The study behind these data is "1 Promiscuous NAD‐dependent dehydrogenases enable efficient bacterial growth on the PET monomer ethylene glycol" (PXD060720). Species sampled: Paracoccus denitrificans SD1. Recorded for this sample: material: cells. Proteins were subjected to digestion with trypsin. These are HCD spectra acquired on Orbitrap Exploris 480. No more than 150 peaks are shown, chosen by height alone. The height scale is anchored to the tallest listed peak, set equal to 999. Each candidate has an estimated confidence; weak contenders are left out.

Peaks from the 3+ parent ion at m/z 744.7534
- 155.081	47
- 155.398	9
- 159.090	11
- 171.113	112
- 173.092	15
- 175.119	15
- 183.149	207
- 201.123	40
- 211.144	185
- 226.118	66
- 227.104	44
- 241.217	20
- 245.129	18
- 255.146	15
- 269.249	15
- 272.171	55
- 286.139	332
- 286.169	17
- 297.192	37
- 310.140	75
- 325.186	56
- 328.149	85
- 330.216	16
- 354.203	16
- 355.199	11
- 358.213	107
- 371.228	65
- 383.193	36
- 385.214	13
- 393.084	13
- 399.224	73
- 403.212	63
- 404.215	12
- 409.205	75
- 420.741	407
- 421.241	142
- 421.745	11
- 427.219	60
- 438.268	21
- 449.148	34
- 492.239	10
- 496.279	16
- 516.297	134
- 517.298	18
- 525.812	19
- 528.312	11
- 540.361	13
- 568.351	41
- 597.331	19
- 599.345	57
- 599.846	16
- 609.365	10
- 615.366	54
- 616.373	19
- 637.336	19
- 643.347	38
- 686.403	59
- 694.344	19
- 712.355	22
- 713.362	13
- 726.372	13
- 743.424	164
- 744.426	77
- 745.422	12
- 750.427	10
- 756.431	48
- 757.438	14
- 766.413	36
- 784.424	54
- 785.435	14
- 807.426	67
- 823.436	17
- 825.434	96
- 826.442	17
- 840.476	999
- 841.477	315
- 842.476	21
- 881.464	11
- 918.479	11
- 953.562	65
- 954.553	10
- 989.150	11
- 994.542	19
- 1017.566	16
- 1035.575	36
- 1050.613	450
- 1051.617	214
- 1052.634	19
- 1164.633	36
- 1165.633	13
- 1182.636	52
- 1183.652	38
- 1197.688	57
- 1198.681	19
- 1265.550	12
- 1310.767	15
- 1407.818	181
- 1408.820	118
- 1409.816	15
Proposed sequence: GIDLPETVPLFPLPGAVLMPR (high)
Modified residues: none
Calculated monoisotopic mass: 2231.2388 Da
Precursor mass error: -0.2 ppm
Share of listed intensity explained: 84%
Order taken from the database: G1-I2, E6-T7, P14-G15
What each peak is:
y8	840.476
y10	1050.613
y8++	420.741
b3	286.139
y8 isotope	841.477
y10 isotope	1051.617
internal LP-CO	183.149
internal LP	211.144
y13	1407.818
y8++ isotope	421.241
y4	516.297
y13 isotope	1408.820
b2	171.113
internal PLF	358.213
b8	825.434
internal PET	328.149
internal PET-H2O	310.140
b4	399.224
b8-H2O	807.426
internal PGA	226.118
y9	953.562
a4	371.228
y3	403.212
internal PETV	427.219
y6	686.403
y11++	599.345
y11	1197.688
internal PGAV	325.186
y2	272.171
y5	615.366
b11	1182.636
internal PG	155.081
internal PE	227.104
internal PLFPL	568.351
internal TV	201.123
b11-H2O	1164.633
b10	1035.575
y8 2nd isotope	842.476
internal PGAVL	438.268
y10++	525.812
y11 isotope	1198.681
y5 isotope	616.373
internal FP	245.129
y4 isotope	517.298
b8 isotope	826.442
b10-H2O	1017.566
y11++ isotope	599.846
b5	496.279
y1	175.119
y2-NH3	255.146
y13 2nd isotope	1409.816
y12	1310.767
b7	726.372
b11-H2O isotope	1165.633
y3 isotope	404.215
y8++ 2nd isotope	421.745